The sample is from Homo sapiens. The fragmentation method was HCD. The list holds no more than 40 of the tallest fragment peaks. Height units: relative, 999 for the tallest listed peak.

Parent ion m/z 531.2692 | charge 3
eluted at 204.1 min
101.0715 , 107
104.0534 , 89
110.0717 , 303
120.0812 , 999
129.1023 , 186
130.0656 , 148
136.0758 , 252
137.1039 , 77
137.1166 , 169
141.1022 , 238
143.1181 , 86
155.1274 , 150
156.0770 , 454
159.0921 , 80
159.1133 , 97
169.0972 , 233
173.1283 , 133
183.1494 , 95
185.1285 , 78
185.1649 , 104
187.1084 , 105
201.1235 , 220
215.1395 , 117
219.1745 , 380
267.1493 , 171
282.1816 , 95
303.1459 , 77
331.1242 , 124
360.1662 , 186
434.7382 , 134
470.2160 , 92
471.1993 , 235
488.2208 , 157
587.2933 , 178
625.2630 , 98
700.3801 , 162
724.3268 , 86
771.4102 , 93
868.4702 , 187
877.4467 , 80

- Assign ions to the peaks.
  101.0715 = Q immonium, 110.0717 = H immonium, 120.0812 = F immonium, 141.1022 = int. PA-28, 156.0770 = y1, 169.0972 = int. PA, 185.1285 = int. AL, 267.1493 = a2, 282.1816 = int. PAL, 303.1459 = y2, 331.1242 = int. TDN, 360.1662 = y3, 434.7382 = y8^2+, 470.2160 = y4-18, 471.1993 = y4-17, 488.2208 = y4, 587.2933 = y5, 625.2630 = b5, 700.3801 = y6, 724.3268 = b6, 771.4102 = y7, 868.4702 = y8

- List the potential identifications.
  FFTDNVPALVQGFH [0.99]